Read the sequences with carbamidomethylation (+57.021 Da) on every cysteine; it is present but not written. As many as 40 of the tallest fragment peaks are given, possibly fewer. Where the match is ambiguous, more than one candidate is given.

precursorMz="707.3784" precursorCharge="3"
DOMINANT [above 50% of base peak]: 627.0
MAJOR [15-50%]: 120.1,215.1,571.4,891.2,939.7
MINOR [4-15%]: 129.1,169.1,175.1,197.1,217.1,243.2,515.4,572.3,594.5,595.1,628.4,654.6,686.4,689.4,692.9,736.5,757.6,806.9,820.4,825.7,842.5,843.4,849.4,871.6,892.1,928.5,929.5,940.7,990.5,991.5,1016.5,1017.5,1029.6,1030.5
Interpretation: ELPPAVEELLTGGKDPLADR (firm)
Precursor error: -1.3 ppm; Intensity explained: 68%; Bonds covered: 12 of 19; Neutral mass: 2119.113 Da
Fragment ions: 175.1 [y1], 215.1 [a2], 243.2 [b2], 515.4 [y10++], 571.4 [y5], 572.3 [y5 13C], 594.5 [y17+++], 627.0 [y18+++], 628.4 [y12++], 686.4 [y6], 692.9 [y13++], 736.5 [b7], 757.6 [y14++], 806.9 [y15++], 842.5 [y16++], 891.2 [y17++], 928.5 [y9], 929.5 [y9 13C], 939.7 [y18++], 1029.6 [y10], 1030.5 [y10 13C]

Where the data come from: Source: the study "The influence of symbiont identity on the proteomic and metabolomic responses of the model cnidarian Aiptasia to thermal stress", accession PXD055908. The sample was prepared from Exaiptasia diaphana. Experimental condition: material: host tissue fraction (symbionts removed). The protease used was trypsin. Fragmentation was carried out by HCD, with Orbitrap Fusion Lumos as the instrument. Fragment tolerance: 0.5 m/z.